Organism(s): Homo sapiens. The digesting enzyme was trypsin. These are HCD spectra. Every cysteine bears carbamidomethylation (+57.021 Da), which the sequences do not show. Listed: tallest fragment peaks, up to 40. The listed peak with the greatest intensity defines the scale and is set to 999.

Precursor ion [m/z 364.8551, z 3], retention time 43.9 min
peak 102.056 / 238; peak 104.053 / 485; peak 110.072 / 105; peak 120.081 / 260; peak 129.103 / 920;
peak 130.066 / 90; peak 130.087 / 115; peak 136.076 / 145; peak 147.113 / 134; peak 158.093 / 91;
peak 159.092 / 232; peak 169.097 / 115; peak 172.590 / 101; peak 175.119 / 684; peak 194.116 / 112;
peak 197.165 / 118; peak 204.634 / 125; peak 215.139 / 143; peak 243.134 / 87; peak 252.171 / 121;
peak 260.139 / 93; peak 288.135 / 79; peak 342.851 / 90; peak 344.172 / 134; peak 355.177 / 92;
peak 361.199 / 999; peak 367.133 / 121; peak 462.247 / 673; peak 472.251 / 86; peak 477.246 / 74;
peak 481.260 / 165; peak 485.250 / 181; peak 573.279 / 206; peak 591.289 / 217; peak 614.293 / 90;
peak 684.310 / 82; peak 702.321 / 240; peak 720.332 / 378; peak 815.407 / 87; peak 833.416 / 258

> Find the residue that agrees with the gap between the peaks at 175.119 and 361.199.
The peaks are 186.080 apart, matching tryptophan (W) with residue mass 186.079.

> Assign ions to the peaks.
175.119 y1; 361.199 y2; 462.247 y3; 591.289 y4; 720.332 y5; 833.416 y6; 481.260 y7^2+; 158.093 y1-17; 344.172 y2-17; 172.590 y2-17^2+; 573.279 y4-18; 702.321 y5-18; 815.407 y6-18; 472.251 y7-18^2+; 215.139 int. IE-28; 243.134 int. IE; 260.139 int. TW-28; 288.135 int. TW; 102.056 immonium E; 104.053 immonium M; 159.092 immonium W

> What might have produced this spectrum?
MKIEETWR [confident]

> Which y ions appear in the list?
y1, y2, y3, y4, y5, y6 and y7.